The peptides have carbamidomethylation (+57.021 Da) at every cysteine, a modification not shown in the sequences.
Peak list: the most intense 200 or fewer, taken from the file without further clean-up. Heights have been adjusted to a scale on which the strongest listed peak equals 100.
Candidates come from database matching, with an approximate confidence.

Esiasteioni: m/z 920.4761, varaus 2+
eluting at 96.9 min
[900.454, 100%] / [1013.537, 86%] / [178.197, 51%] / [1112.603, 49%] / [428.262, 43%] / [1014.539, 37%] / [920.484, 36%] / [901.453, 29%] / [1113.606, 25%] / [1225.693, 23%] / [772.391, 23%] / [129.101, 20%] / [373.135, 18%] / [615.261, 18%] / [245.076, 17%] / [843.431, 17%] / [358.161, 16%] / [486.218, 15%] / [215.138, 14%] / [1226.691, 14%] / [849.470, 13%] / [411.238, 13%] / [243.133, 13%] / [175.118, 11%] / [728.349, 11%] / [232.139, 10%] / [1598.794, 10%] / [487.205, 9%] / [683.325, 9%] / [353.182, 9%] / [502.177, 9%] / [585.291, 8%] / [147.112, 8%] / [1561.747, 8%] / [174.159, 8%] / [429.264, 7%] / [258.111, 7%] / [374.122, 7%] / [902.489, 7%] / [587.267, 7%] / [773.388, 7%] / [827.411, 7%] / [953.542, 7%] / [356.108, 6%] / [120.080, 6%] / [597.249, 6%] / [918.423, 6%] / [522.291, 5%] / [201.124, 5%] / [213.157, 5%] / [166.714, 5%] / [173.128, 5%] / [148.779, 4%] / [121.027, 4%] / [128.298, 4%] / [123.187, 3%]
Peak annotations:
175.118  y1
213.157  LV internal
215.138  a2
232.139  y2
243.133  b2
245.076  ED internal
258.111  EQ internal
358.161  b3
373.135  DEQ internal
411.238  y4-NH3
428.262  y4
429.264  y4 isotope
486.218  DEQL internal
487.205  b4
502.177  EDEQ internal
587.267  a5
597.249  b5-H2O
615.261  b5
728.349  b6
772.391  y7
773.388  y7 isotope
827.411  b7
843.431  y8
900.454  y9
901.453  y9 isotope
1013.537  y10
1014.539  y10 isotope
1112.603  y11
1113.606  y11 isotope
1225.693  y12
1226.691  y12 isotope
Best candidate: IEDEQLVLGASQEPVGR (confident)
Modifications: none
Elemental formula: C78H130N22O29
Monoisotopic mass: 1838.9374 Da
Mass error: +0.1 ppm
Intensity explained: 72%
Backbone bonds with an ion: 12 of 16

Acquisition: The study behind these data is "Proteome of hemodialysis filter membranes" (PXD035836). Sample from Homo sapiens. Conditions of this sample: material: hemodialysis membrane eluate; clinical group: end stage renal disease; treatment: hemodialysis; extract: chaotropic buffer elution; method: Orbitrap Fusion Lumos. Enzyme used for proteolysis: trypsin. Fragment ions were generated by HCD.